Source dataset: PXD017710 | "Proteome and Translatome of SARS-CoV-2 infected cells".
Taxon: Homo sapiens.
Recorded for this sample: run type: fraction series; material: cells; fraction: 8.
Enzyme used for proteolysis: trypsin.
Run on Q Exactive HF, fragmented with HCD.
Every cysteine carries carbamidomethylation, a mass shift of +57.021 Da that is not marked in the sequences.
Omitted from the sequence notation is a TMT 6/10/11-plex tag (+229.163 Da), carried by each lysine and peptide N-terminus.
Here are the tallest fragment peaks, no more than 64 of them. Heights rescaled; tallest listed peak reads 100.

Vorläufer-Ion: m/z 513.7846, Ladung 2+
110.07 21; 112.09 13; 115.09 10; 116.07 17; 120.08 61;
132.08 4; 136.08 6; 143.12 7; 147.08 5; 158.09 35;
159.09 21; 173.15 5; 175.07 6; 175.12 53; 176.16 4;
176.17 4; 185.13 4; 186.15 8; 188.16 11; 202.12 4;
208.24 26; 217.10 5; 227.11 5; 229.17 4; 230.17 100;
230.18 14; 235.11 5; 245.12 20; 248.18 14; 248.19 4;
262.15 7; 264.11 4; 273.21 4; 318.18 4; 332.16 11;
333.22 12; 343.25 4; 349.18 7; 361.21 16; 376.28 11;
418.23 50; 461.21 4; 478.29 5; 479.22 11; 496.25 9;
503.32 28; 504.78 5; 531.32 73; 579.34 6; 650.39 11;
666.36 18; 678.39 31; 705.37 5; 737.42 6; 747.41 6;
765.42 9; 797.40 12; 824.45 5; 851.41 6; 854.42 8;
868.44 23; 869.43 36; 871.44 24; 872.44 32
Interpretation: MGIFSSR [0.99]
Modifications: only the fixed ones; Elemental formula: C42[13C]4H76N11[15N]O12S; Calculated mass: 1025.5531 Da; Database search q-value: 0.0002; Protein: Dolichyl-phosphate beta-glucosyltransferase (ALG5, Q9Y673); Position in protein: 149-155; Taxon: Homo sapiens; Measured neutral mass: 1025.555 Da
Peak labels: {"175.12": "y1", "262.15": "y2", "349.18": "y3", "496.25": "y4", "666.36": "y6", "361.21": "b1", "418.23": "b2", "531.32": "b3", "678.39": "b4", "765.42": "b5", "158.09": "y1-NH3", "245.12": "y2-NH3", "332.16": "y3-NH3", "479.22": "y4-NH3", "747.41": "b5-H2O", "333.22": "a1", "503.32": "a3", "650.39": "a4", "737.42": "a5", "504.78": "precursor-H2O 2+", "147.08": "int(SS-CO)", "175.07": "int(SS)", "217.10": "int(FS-H2O)", "235.11": "int(FS)", "318.18": "int(GIF)", "112.09": "imm R-NH3", "120.08": "imm F", "230.17": "cleaved tag"}